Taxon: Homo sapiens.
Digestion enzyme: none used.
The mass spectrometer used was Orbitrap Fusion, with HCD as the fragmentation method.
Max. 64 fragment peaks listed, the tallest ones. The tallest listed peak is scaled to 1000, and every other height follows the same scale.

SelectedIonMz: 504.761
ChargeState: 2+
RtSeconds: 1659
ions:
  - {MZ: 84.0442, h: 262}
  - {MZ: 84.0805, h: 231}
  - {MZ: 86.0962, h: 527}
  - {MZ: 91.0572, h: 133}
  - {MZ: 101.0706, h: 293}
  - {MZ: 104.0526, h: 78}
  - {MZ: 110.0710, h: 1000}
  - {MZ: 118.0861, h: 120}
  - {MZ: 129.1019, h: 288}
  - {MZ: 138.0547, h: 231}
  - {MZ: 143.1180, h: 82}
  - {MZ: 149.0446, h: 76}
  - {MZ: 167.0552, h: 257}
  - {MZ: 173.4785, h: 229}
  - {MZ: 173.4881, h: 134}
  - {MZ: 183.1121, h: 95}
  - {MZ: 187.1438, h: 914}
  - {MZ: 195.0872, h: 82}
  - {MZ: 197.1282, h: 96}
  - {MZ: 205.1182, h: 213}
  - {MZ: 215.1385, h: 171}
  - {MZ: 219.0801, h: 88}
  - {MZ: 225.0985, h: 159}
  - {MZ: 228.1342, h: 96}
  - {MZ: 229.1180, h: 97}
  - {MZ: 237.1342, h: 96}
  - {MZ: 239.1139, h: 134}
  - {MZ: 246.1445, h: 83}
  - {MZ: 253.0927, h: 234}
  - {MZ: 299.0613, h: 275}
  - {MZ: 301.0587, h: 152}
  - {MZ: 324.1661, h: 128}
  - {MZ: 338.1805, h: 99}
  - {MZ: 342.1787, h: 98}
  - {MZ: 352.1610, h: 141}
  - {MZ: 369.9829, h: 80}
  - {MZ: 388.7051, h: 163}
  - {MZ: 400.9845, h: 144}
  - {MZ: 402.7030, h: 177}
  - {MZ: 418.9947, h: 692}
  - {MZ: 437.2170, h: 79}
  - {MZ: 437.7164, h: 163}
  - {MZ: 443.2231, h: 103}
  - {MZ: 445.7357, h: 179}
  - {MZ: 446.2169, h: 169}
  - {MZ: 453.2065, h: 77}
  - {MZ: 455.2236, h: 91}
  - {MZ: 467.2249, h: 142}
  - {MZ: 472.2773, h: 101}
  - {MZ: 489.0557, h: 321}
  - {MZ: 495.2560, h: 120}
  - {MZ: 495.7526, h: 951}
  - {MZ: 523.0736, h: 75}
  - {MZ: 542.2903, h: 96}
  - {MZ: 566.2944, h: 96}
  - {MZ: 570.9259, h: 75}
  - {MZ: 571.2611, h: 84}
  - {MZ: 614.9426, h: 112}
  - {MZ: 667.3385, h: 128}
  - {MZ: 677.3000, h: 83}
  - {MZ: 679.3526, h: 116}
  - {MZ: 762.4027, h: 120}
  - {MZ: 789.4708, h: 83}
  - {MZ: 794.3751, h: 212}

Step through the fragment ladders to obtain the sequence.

Charge 2+ and m/z 504.761 put the neutral mass of the precursor at 1007.507 Da.

y-ion ladder, read starting at the C-terminus, from H2O plus a proton (19.018):
y1 118.0861: +99.0683 = V
y2 205.1182: +87.0321 = S
y3 342.1787: +137.0605 = H
y4 443.2231: +101.0444 = T
y5 542.2903: +99.0672 = V
y6 679.3526: +137.0623 = H
y7 794.3751: +115.0225 = D
The gap from the last y ion to the whole peptide (MH+) is 214.14, which corresponds to possibly L/I + T

Reading the b ions from the N-terminus, with a proton (1.007) as the start:
b2 215.1385: +214.1312 = possibly L/I + T
b4 467.2249: +252.0864 = possibly D + H
b5 566.2944: +99.0695 = V
b6 667.3385: +101.0441 = T
From the end of the b ladder to the whole peptide (MH+, less water): 323.17 = an unread stretch

Reading, N- to C-terminus: <gap 214.1312>DHVTHSV (unresolved stretches are given as masses).

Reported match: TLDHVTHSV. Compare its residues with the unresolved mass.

214.1312 Da is TL, whose residues add up to 214.132.
The whole peptide comes to 1007.504 Da, against 1007.507 measured.

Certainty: high
Ions assigned: H immonium (110.0710), p-18^2 (495.7526), a2 (187.1438), L/I immonium (86.0962), DH internal (253.0927), y2 (205.1182), y7 (794.3751), b7^2 (402.7030), b2 (215.1385), b8^2 (446.2169), HS internal (225.0985), b4 (467.2249), DHV internal (352.1610), TH internal (239.1139), y3-18 (324.1661), b6 (667.3385), y1 (118.0861), y6 (679.3526), y4 (443.2231), HVT internal (338.1805), y3 (342.1787), LD internal (229.1180), HV internal (237.1342), b2-18 (197.1282), y5 (542.2903), b5 (566.2944), b8-18^2 (437.2170), DHVT internal (453.2065)